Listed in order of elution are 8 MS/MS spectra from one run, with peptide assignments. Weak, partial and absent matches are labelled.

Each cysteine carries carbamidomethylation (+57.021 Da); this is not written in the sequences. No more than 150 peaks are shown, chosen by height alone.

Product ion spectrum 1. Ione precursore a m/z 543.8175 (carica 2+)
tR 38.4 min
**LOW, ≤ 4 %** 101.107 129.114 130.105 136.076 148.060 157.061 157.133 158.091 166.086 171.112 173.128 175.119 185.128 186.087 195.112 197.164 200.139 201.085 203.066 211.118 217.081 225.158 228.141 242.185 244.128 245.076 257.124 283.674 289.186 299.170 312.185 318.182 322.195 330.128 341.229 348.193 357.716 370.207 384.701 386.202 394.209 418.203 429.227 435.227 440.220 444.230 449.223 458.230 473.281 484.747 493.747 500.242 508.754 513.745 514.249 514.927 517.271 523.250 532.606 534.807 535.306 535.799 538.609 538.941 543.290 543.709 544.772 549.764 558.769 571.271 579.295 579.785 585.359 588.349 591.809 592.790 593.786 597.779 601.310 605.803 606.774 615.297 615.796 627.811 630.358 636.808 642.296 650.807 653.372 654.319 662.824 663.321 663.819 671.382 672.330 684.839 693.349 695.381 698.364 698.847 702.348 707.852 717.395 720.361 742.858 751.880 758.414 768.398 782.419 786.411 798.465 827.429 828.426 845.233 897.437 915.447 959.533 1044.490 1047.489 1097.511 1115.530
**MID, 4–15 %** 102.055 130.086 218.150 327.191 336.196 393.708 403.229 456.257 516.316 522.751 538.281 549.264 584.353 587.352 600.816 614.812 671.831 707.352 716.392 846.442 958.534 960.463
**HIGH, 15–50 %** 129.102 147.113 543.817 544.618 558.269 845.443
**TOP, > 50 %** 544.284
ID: KLSQIVENR (good, 90%)
Bond coverage: 8 of 8
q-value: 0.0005
Precursor neutral mass: 1085.620 Da
Fragment annotation:
- a1, 101.107
- imm. E, 102.055
- imm. R, 129.114
- y1-NH3, 158.091
- y1, 175.119
- b2-NH3, 225.158
- b2, 242.185
- y3, 418.203
- y4-NH3, 500.242
- y4, 517.271
- p-H2O++, 534.807
- p-NH3++, 535.306
- p++, 543.817
- y5, 630.358
- y6, 758.414
- b7, 798.465
- y7-H2O, 827.429
- y7-H2O 13C, 828.426
- y7, 845.443
- y7 13C, 846.442
- y8, 958.534
- y8 13C, 959.533
Likely interfering peptide: ARLDKSDEEAINAAK [z=3] - y1 147.113, y2 218.150, y3 289.186, b3 341.229, y4 403.229, b4 456.257, y5 516.316, b5 584.353, y6 587.352, b6 671.382, y7 716.392, b7 786.411, b8 915.447, y9 960.463, b9 1044.490, y10 1047.489, b10 1115.530

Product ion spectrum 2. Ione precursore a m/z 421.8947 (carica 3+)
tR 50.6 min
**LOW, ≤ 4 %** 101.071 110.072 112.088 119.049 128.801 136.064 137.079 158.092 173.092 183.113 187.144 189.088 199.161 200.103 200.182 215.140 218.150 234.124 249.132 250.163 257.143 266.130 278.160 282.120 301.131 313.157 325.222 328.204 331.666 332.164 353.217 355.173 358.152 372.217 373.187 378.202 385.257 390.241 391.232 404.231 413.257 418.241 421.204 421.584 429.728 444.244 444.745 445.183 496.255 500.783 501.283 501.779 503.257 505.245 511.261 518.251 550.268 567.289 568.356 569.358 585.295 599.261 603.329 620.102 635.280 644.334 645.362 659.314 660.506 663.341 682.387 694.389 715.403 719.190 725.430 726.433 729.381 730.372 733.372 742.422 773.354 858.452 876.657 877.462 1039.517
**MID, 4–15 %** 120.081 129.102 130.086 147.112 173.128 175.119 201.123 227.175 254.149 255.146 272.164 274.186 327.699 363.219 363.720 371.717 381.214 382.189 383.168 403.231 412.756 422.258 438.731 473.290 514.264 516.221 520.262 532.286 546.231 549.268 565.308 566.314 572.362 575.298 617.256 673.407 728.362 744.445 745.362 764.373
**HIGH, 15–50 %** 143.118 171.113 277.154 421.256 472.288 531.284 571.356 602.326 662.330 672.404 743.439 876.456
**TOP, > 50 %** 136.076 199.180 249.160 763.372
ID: KDGFTLAQEVR (good, 90%)
Bond coverage: 6 of 10
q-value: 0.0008
Precursor neutral mass: 1262.662 Da
Fragment annotation:
- imm. Q, 101.071
- imm. R-NH3, 112.088
- imm. F, 120.081
- y1-NH3, 158.092
- y1, 175.119
- y4-H2O++, 257.143
- b5-H2O++, 266.130
- y2, 274.186
- y3, 403.231
- y3 13C, 404.231
- y4-NH3, 514.264
- y4, 531.284
- y4 13C, 532.286
- b5, 549.268
- b5 13C, 550.268
- y5-NH3, 585.295
- y5, 602.326
- y5 13C, 603.329
- b6-H2O, 644.334
- y6, 715.403
Likely interfering peptide: LLYITSGHYAK [z=3] - y1 147.112, y2 218.150, b2 227.175, y3 381.214, b3 390.241, y5 575.298, y6 662.330, y7 763.372, y8 876.456, y9 1039.517

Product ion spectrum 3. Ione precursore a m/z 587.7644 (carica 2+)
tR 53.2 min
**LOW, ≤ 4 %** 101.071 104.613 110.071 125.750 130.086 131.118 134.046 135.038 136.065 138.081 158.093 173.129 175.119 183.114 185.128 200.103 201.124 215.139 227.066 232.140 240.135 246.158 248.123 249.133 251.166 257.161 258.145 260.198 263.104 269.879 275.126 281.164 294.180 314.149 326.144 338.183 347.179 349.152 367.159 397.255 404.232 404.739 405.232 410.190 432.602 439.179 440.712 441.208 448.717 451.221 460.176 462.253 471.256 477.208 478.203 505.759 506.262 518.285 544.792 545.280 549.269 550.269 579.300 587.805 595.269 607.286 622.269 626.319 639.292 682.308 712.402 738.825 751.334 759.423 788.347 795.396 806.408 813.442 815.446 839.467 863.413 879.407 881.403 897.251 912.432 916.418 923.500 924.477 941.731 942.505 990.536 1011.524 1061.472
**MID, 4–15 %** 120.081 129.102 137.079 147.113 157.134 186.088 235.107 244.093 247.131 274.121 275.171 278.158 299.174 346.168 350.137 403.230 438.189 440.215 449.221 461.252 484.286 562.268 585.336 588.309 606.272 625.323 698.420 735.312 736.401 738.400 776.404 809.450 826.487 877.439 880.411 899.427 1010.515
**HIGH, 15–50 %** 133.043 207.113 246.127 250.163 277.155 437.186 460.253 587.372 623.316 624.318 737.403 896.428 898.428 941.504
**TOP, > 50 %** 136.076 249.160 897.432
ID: LYYEGMDAGR (fair, 80%)
Precursor neutral mass: 1173.514 Da
Fragment annotation:
- imm. Y, 136.076
- imm. Y 13C, 137.079
- imm. Y 13C2, 138.081
- y1-NH3, 158.093
- y1, 175.119
- y2, 232.140
- internal-DAG, 244.093
- a2, 249.160
- a2 13C, 250.163
- a2 13C2, 251.166
- b2, 277.155
- b2 13C, 278.158
- internal-YEG, 350.137
- b3, 440.215
- y6, 606.272
- y7, 735.312
Likely interfering peptide: YICIYGGAQK [z=2] - y1 147.113, y2 275.171, y4 403.230, b3 437.186, y5 460.253, b4 550.269, y6 623.316, y7 736.401, y8 896.428

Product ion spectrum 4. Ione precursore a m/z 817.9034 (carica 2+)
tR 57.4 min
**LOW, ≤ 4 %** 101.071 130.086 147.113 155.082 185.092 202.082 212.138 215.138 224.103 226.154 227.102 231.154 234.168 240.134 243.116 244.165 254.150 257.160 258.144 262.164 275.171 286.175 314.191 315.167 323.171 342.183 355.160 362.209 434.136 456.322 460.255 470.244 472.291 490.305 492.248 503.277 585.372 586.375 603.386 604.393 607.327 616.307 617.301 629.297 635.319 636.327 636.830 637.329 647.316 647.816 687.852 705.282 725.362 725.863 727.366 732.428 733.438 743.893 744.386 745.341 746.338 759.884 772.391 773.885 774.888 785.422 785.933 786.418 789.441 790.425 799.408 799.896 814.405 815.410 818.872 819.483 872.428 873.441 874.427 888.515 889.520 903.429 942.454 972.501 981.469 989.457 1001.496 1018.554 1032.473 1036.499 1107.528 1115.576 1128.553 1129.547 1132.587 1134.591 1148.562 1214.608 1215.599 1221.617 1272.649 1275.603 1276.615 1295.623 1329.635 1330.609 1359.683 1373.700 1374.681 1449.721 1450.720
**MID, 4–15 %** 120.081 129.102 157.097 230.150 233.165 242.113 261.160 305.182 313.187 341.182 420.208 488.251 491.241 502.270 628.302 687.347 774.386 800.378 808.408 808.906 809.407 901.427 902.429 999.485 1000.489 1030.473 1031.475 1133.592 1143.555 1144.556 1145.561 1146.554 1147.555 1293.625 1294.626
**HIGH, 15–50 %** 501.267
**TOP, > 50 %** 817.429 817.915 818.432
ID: SPGVFFGQSTHANGTK (firm, 99%)
Bond coverage: 8 of 15
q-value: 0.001
Protein match: DNA-directed RNA polymerase subunit beta (rpoB, A6LE81)
Residues: 150-165
Precursor neutral mass: 1633.792 Da
Fragment annotation:
- imm. Q, 101.071
- imm. F, 120.081
- y1-H2O, 129.102
- y1-NH3, 130.086
- y1, 147.113
- a2, 157.097
- b2, 185.092
- b3-H2O, 224.103
- y2-H2O, 230.150
- y2-H2O 13C, 231.154
- b3, 242.113
- b3 13C, 243.116
- internal-PGV, 254.150
- y3, 305.182
- a4, 313.187
- a4 13C, 314.191
- b4-H2O, 323.171
- b4, 341.182
- b4 13C, 342.183
- a5, 460.255
- b5-H2O, 470.244
- b5, 488.251
- a6, 607.327
- b6, 635.319
- b6 13C, 636.327
- y15++, 774.386
- y15++ 13C, 774.888
- b13, 1330.609
- y14, 1450.720
Likely interfering peptide: FLTKLEGVEDPEQK [z=2] - b2 261.160, y2 275.171, b3 362.209, b4 490.305, y4 501.267, b5 603.386, b6 732.428, y6 745.341, b8 888.515, y8 901.427, y9 1030.473, b10 1132.587, y10 1143.555

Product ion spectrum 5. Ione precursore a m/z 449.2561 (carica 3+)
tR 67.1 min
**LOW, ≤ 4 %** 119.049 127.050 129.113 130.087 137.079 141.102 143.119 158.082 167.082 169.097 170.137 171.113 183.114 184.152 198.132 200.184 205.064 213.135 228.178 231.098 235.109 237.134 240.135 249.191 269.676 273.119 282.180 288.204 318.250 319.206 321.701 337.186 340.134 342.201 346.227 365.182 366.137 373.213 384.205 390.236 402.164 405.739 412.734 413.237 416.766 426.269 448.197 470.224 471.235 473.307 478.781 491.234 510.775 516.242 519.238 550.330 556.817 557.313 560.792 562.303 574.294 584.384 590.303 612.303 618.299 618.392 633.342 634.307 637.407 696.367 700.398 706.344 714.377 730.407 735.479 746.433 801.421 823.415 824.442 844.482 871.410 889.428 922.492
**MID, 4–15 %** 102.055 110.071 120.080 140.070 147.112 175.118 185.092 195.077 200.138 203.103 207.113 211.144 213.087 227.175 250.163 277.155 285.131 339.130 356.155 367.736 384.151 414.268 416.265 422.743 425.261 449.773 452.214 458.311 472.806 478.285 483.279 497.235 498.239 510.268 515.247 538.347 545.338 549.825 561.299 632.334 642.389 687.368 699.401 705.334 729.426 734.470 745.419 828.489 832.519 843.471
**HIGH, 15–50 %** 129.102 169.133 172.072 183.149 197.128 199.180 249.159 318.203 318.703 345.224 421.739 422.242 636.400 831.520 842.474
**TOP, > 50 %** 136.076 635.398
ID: ETGNLPVPLHLR (firm, 99%)
Bond coverage: 9 of 11
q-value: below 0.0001
Precursor neutral mass: 1344.746 Da
Fragment annotation:
- a1, 102.055
- imm. H, 110.071
- imm. R, 129.113
- y1, 175.118
- a2, 203.103
- b2-H2O, 213.087
- y3++, 213.135
- b2, 231.098
- y4++, 269.676
- internal-TGN, 273.119
- y2, 288.204
- y5++, 318.203
- y5++ 13C, 318.703
- y5++ 13C2, 319.206
- y6++, 367.736
- b4-H2O, 384.151
- b4, 402.164
- y7++, 416.265
- y7++ 13C, 416.766
- y3, 425.261
- y3 13C, 426.269
- y8++, 472.806
- y8++ 13C, 473.307
- b5-H2O, 497.235
- b5-H2O 13C, 498.239
- b5, 515.247
- y4, 538.347
- y10-NH3++, 549.825
- y10-NH3++ 13C, 550.330
- b6, 612.303
- y5, 635.398
- y5 13C, 636.400
- y5 13C2, 637.407
- y6, 734.470
- y6 13C, 735.479
- y7, 831.520
- y7 13C, 832.519
Likely interfering peptide: YLIIPLAGGKGDK [z=3] - y1 147.112, b2 277.155, b3 390.236, y6 561.299, y7 632.334, y8 745.419, y9 842.474

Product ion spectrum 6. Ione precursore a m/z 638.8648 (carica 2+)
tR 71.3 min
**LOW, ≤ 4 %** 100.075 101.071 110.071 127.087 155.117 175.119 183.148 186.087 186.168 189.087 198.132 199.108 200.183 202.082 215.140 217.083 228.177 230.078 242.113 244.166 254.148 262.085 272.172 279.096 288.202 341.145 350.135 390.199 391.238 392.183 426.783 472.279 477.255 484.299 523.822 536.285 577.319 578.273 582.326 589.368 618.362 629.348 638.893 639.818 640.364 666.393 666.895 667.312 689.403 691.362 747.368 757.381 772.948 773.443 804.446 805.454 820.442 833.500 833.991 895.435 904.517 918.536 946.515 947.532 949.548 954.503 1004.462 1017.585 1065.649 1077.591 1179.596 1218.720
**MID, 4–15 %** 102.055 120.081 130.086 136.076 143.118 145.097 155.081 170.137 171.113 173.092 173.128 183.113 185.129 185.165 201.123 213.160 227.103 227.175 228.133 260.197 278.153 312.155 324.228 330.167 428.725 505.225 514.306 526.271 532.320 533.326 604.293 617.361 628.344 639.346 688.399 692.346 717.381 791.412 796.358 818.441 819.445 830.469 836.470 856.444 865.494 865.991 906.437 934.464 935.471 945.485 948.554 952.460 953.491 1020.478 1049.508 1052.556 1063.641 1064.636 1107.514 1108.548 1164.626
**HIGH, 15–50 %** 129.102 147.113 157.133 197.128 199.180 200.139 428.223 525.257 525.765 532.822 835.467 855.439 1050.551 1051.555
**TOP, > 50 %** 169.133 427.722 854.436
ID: LLPVPENPELR (firm, 99%)
Bond coverage: 8 of 10
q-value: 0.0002
Precursor neutral mass: 1275.715 Da
Fragment annotation:
- imm. E, 102.055
- y1, 175.119
- a2, 199.180
- a2 13C, 200.183
- b2, 227.175
- b2 13C, 228.177
- y2, 288.202
- b3, 324.228
- internal-PEN, 341.145
- y7++, 427.722
- y7++ 13C, 428.223
- y7++ 13C2, 428.725
- y8++, 477.255
- y10++, 582.326
- y5, 628.344
- y5 13C, 629.348
- y6, 757.381
- y7, 854.436
- y7 13C, 855.439
- y7 13C2, 856.444
- y9, 1050.551
- y9 13C, 1051.555
- y9 13C2, 1052.556
Likely interfering peptide: LSELFATQQLK [z=2] - y1 147.113, b2 201.123, y2 260.197, b3 330.167, y5 617.361, y6 688.399, y7 835.467, y8 948.554, y9 1077.591, y10 1164.626

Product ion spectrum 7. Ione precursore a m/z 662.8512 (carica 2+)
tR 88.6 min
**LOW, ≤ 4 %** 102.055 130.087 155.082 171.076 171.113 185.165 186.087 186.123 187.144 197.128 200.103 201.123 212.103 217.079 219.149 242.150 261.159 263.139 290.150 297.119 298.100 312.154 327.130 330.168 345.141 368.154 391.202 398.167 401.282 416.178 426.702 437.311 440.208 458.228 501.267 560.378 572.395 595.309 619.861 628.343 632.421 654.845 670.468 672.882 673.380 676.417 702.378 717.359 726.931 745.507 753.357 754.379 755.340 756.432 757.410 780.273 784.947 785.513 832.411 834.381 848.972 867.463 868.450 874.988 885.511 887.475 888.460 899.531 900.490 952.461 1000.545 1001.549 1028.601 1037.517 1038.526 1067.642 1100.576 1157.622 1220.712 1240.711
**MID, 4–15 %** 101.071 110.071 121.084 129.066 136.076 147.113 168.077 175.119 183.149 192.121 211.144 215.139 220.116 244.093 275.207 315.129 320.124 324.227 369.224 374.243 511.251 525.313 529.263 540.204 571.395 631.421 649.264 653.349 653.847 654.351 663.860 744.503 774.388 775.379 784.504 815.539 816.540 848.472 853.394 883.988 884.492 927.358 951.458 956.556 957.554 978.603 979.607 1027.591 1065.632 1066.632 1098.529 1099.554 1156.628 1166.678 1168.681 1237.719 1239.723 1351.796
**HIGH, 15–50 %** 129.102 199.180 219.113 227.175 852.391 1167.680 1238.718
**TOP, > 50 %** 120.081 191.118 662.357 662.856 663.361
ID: IIFVPCYLDGK (good, 95%)
Bond coverage: 6 of 10
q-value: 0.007
Precursor neutral mass: 1323.688 Da
Fragment annotation:
- imm. F, 120.081
- imm. F 13C, 121.084
- y1-H2O, 129.102
- y1-NH3, 130.087
- imm. Y, 136.076
- y1, 147.113
- y2-H2O, 186.123
- a2, 199.180
- b2, 227.175
- b3, 374.243
- y7++, 426.702
- y5, 595.309
- internal-PCYLD, 649.264
- p-H2O++, 653.847
- p-H2O++ 13C, 654.351
- p++, 662.856
- p++ 13C, 663.361
- p++ 13C2, 663.860
- y6, 755.340
- y7-H2O, 834.381
- y7, 852.391
- y7 13C, 853.394
- y8, 951.458
- y8 13C, 952.461
- y9, 1098.529

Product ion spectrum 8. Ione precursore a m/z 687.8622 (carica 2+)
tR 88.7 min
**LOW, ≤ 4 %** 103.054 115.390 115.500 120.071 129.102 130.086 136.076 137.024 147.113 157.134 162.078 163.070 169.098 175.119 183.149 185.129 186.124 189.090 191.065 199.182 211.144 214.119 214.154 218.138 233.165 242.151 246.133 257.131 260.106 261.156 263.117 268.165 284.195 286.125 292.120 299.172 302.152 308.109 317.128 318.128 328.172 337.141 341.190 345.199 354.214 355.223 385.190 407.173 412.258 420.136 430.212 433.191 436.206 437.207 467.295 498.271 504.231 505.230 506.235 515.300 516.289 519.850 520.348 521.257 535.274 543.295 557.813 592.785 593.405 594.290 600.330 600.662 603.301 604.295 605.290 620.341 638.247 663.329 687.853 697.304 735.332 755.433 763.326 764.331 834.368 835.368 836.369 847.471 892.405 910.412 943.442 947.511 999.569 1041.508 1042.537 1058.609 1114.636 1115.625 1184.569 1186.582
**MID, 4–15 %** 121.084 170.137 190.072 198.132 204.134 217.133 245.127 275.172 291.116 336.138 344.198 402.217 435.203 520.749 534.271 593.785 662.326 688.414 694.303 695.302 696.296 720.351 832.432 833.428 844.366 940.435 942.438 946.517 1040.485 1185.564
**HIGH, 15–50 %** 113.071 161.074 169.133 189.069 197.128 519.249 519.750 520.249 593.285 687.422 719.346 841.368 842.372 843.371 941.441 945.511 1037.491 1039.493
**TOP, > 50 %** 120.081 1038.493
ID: GMAGILIGPGFGER (firm, 99%)
Bond coverage: 8 of 13
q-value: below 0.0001
Protein match: CTP synthase (pyrG, A0A6N2SFB1)
Residues: 348-361
Precursor neutral mass: 1373.710 Da
Fragment annotation:
- imm. F, 120.081
- imm. F 13C, 121.084
- a2, 161.074
- a2 13C, 162.078
- y1, 175.119
- b2, 189.069
- b2 13C, 190.072
- internal-AGI, 242.151
- b3, 260.106
- internal-IGP, 268.165
- internal-GIL, 284.195
- internal-PGF, 302.152
- b4, 317.128
- b4 13C, 318.128
- a5, 402.217
- b5, 430.212
- a6, 515.300
- b6, 543.295
- y6, 662.326
- y6 13C, 663.329
- y7, 719.346
- y7 13C, 720.351
- y8, 832.432
- y8 13C, 833.428
- y9, 945.511
- y9 13C, 946.517
- y11, 1115.625
Likely interfering peptide: GMFPVFCVCAGK [z=2] - y1 147.113, y2 204.134, y3 275.172, b3 336.138, b4 433.191, y4 435.203, y5 534.271, y6 694.303, y7 841.368, y8 940.435, y9 1037.491

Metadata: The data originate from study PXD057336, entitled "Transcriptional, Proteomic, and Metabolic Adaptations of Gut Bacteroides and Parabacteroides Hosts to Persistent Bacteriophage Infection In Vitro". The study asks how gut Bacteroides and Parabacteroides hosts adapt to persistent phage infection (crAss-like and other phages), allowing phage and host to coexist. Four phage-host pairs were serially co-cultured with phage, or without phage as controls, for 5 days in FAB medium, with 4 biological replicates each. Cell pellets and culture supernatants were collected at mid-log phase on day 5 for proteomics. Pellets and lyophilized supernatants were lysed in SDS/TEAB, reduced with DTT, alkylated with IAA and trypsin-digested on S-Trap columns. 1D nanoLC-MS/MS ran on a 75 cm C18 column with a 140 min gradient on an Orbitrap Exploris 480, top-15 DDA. The proteins were cleaved with trypsin. Mass spectrometer Orbitrap Exploris 480, fragmentation HCD.